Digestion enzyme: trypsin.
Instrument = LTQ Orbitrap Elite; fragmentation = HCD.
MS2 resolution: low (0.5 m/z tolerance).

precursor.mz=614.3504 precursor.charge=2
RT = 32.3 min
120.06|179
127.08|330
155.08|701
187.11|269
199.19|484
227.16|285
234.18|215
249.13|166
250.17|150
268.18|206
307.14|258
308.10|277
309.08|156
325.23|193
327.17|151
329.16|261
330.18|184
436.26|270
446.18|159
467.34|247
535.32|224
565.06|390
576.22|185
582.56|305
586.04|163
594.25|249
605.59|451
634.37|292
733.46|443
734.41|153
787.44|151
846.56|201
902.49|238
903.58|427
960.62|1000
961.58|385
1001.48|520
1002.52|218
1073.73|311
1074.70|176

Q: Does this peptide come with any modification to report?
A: No, nothing to report.

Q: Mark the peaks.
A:
y2+: 234.18
y4+: 436.26
y5+: 535.32
y6+: 634.37
y7+: 733.46
y8+: 846.56
y9+: 903.58
y10+: 960.62
y11+: 1073.73
y12++: 586.04
b2+: 155.08
b3+: 268.18
b4+: 325.23
b4-H2O+: 307.14
a2+: 127.08
a6+: 467.34
precursor-H2O++: 605.59
y7+ isotope: 734.41
y10+ isotope: 961.58
y11+ isotope: 1074.70

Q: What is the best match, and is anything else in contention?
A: GPLGGIVVVSDSK (0.99)

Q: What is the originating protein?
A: 33 kDa chaperonin (hslO, B8I894, Ruminiclostridium cellulolyticum), residues 72 to 84.

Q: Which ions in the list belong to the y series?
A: y2, y4, y5, y6, y7, y8, y9, y10, y11 and y12.